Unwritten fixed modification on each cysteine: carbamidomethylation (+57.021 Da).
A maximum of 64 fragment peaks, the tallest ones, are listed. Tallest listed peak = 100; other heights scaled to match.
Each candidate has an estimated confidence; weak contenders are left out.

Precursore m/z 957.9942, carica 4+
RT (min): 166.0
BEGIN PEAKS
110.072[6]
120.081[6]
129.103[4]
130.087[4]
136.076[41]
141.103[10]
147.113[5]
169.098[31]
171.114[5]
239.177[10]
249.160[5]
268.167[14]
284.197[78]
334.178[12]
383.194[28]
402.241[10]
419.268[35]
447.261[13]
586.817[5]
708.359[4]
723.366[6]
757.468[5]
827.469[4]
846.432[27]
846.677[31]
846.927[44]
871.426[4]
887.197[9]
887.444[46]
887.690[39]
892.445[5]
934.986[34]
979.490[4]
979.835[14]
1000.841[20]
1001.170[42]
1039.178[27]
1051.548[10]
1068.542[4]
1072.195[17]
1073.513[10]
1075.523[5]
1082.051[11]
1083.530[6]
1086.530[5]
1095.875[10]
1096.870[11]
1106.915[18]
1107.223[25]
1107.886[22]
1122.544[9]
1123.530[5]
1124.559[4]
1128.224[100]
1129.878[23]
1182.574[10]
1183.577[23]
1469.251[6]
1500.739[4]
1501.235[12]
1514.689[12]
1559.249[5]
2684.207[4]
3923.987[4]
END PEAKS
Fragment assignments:
- y1 +K, 147.113
- y7, 757.468
- y10(2+) +HYD, 586.817
- y13(2+) +GSE, 723.366
- y17(2+), 934.986
- y20(2+) +IM(ox)D, 1122.544
- y24(3+), 892.445
- y27(2+) +PLD, 1500.739
- y27(3+), 1000.841
- y28(3+) +D, 1039.178
- y29(3+) +V, 1072.195
- y30(3+) +A, 1095.875
- y31(3+) +P, 1128.224
- y32(3+) +Y, 1182.574
- b2 +LG, 171.114
- b3 +I, 284.197
- b4 +Y, 447.261
- b20(2+), 1086.530
- y1-H2O, 129.103
- y1-NH3, 130.087
- a4, 419.268
- internal PAV, 268.167
- internal GIY, 334.178
- internal PAVD, 383.194
- imm. H, 110.072
- imm. Y, 136.076
- y27(3+)+i, 1001.170
- y27(2+)+i, 1501.235
Sequence: LGIYPAVDPLDSTSRIM(ox)DPNIVGSEHYDVARGVQK (prob. 90%)
Modifications: oxidation on M17 | Chemical formula: C167H266N46O55S | Calculated mass: 3827.9152 Da | Precursor error: +8.5 ppm | Share of listed intensity explained: 52% | Backbone bonds with an ion: 15 of 34 | Order not shown by the fragments: L1-G2, P9-D11, S12-R15, I16-D18, P19-N20, I21-V22, G23-E25, H26-D28, V29-Q34

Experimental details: The sample was obtained from Homo sapiens. Conditions of this sample: method: Q Exactive, LC-MS/MS. Acquired with HCD fragmentation.